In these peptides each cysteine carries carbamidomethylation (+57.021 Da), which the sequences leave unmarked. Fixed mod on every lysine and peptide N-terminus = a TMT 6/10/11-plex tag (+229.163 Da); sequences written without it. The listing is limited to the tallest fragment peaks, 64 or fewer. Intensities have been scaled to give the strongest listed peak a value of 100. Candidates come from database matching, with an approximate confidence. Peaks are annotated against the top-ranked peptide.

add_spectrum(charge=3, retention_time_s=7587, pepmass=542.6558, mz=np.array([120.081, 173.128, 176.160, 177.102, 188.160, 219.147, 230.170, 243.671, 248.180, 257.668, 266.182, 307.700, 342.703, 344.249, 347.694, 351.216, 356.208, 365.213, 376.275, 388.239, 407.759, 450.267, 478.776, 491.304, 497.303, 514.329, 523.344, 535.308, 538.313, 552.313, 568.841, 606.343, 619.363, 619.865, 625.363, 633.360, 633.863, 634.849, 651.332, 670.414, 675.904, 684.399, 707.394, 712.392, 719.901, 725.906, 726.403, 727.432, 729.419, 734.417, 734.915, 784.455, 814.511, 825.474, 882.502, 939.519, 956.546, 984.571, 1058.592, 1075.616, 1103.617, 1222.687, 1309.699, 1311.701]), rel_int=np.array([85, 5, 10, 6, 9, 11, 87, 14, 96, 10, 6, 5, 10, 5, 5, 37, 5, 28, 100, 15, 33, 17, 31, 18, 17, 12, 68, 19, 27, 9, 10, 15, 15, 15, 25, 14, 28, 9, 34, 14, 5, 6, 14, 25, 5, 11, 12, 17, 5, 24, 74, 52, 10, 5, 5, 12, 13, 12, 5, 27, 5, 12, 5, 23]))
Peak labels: 376.275: y1 +K, 523.344: y2 +F, 670.414: y3 +F, 727.432: y4 +G, 784.455: y5 +G, 984.571: y7 +SL, 514.329: b2 +RQ, 257.668: b2 2+, 729.419: b4 +QS, 365.213: b4 2+, 450.267: b6 2+ +LG, 956.546: b7 +G, 478.776: b7 2+, 1103.617: b8 +F, 552.313: b8 2+, 1222.687: y9-H2O, 497.303: b2-NH3, 625.363: b3-NH3, 712.392: b4-NH3, 356.208: b4-H2O 2+, 825.474: b5-NH3, 882.502: b6-NH3, 939.519: b7-NH3, 1075.616: a8, 120.081: imm(F), 230.170: tag ion
Top hit: RQQSLGGFFK
Confidence: 99%
Calculated mass: 1624.9455 Da
Precursor error: +0.0 ppm
Cleavages seen: 8 of 9
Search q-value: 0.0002
Protein: Breast carcinoma-amplified sequence 1 (BCAS1, O75363)
Precursor neutral mass: 1624.946 Da
Order not shown by the fragments: R1-Q2

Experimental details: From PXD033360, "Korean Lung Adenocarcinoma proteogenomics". The sample under study is from Homo sapiens. Experimental condition: material: lung tissue; clinical group: never-smoker lung adenocarcinoma without EGFR or ALK alteration; extract: tryptic peptides, high-pH reversed-phase fraction, global proteome; fraction: 21. enzyme=trypsin. Instrument = Q Exactive; fragmentation = HCD.